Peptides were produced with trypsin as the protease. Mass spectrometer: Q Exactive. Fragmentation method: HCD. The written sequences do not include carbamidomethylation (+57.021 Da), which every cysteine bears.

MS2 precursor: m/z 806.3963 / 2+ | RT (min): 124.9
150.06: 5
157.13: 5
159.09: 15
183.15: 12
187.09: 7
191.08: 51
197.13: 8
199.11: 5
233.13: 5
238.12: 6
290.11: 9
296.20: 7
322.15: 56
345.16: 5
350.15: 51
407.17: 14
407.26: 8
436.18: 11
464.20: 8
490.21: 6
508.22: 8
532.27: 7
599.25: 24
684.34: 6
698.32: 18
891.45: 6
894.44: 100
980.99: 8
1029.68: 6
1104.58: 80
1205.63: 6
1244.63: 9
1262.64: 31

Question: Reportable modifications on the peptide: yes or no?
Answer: No modifications to list.

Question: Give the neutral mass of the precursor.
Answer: The neutral mass is 1610.778 Da, from (m/z − 1.00728) × 2.

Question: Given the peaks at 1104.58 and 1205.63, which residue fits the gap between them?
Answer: The gap comes to 101.05. The residue that fits is threonine (T), residue mass 101.05.

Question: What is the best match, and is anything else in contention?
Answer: YWGTPIPVVYCEK [almost certain]

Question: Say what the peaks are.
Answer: 159.09 (immonium W), 197.13 (PV internal), 199.11 (TP internal), 296.20 (PVV internal), 322.15 (a2), 345.16 (WGT internal), 350.15 (b2), 407.17 (b3), 407.26 (PIPV internal), 436.18 (y3), 490.21 (b4-18), 508.22 (b4), 599.25 (y4), 698.32 (y5), 894.44 (y7), 1104.58 (y9), 1205.63 (y10), 1244.63 (y11-18), 1262.64 (y11)

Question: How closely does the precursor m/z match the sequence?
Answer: The theoretical m/z is 806.3974, which gives an error of -1.4 ppm.

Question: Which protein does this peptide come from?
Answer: Leucine--tRNA ligase subunit alpha (leuS, O66680), residues 453 to 465.

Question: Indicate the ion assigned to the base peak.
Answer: m/z 894.44: y7, the last 7 residues (PVVYCEK), charge 1+.

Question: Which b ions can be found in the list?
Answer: b2, b3 and b4.